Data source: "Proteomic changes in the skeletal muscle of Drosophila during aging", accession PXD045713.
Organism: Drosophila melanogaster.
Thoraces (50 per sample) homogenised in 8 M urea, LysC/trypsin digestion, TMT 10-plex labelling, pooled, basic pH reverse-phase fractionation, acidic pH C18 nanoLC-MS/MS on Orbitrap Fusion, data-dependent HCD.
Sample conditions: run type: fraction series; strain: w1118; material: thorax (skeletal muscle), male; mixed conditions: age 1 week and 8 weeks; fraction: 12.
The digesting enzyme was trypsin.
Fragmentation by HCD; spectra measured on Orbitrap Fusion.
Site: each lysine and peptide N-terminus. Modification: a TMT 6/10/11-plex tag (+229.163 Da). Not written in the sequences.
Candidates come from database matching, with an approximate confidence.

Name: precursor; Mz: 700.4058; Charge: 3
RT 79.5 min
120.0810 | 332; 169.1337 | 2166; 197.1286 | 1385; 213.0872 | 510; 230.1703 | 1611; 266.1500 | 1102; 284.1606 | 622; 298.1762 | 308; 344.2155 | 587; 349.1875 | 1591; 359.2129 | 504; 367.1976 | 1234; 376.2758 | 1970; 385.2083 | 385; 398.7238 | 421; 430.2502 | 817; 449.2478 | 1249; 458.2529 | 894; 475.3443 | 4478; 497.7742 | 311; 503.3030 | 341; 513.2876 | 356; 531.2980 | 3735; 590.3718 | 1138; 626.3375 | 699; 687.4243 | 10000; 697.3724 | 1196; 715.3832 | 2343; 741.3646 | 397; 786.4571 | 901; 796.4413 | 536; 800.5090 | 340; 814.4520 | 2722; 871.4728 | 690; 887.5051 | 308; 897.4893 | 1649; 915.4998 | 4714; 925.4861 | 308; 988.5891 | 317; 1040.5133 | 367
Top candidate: EATPSVTPVSTIPDVK, high, 99%
PTMs: only the fixed ones
Molecular formula: C88[13C]8H161N19[15N]2O30
Theoretical neutral mass: 2098.1927 Da
Intensity explained: 85%
Bonds covered: 12 of 15
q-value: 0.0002
Species: Drosophila melanogaster
Order not fixed by the main ion series: P4-S5, P8-V9, S10-T11
Labelled peaks:
120.0810 | 332 ?; 169.1337 | 2166 internal PV-CO; 197.1286 | 1385 internal PV; 213.0872 | 510 internal PD; 230.1703 | 1611 cleaved tag; 266.1500 | 1102 internal PSV-H2O; 284.1606 | 622 internal PSV; 298.1762 | 308 internal VTP; 344.2155 | 587 y4^2+; 349.1875 | 1591 ?; 359.2129 | 504 b1; 367.1976 | 1234 ?; 376.2758 | 1970 y1; 385.2083 | 385 internal TPSV; 398.7238 | 421 ?; 430.2502 | 817 b2; 449.2478 | 1249 ?; 458.2529 | 894 ?; 475.3443 | 4478 y2; 497.7742 | 311 ?; 503.3030 | 341 a3; 513.2876 | 356 b3-H2O; 531.2980 | 3735 b3; 590.3718 | 1138 y3; 626.3375 | 699 ?; 687.4243 | 10000 y4; 697.3724 | 1196 b5-H2O; 715.3832 | 2343 b5; 741.3646 | 397 ?; 786.4571 | 901 a6; 796.4413 | 536 b6-H2O; 800.5090 | 340 y5; 814.4520 | 2722 b6; 871.4728 | 690 ?; 887.5051 | 308 a7; 897.4893 | 1649 b7-H2O; 915.4998 | 4714 b7; 925.4861 | 308 ?; 988.5891 | 317 y7; 1040.5133 | 367 ?